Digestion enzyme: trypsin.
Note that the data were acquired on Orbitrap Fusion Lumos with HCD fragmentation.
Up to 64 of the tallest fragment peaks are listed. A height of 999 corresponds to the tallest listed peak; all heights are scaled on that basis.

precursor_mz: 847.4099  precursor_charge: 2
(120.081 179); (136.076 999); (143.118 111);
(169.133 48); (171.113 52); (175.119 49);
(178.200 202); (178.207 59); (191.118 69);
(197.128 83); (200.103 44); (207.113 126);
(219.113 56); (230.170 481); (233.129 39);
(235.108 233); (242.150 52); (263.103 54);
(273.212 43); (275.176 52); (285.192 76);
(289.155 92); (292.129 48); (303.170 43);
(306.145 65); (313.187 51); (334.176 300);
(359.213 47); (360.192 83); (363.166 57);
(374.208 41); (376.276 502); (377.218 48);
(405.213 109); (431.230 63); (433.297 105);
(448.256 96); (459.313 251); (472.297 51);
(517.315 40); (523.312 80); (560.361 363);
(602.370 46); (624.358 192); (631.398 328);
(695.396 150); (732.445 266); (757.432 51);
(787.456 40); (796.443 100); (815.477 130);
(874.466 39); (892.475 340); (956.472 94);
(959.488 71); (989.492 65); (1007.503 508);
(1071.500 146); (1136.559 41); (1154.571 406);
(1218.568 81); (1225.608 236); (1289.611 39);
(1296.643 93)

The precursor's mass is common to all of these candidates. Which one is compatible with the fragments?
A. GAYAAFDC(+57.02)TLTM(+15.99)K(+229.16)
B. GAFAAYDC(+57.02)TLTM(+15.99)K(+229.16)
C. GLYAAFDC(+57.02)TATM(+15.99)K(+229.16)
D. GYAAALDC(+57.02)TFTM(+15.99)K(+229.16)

(C)

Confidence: confident
Peak annotations:
Imm-F 120.081
Imm-Y 136.076
a2 143.118
b2 171.113
intact tag 230.170
internal YAA 306.145
b3 334.176
y1 376.276
a4 377.218
b4 405.213
y2-CH4SO 459.313
y2 523.312
y3-CH4SO 560.361
y3 624.358
y4-CH4SO 631.398
y4 695.396
y5-CH4SO 732.445
y5 796.443
y6-CH4SO 892.475
y6 956.472
y7-CH4SO 1007.503
y7 1071.500
y8-CH4SO 1154.571
y8 1218.568
y9-CH4SO 1225.608
y9 1289.611
y10-CH4SO 1296.643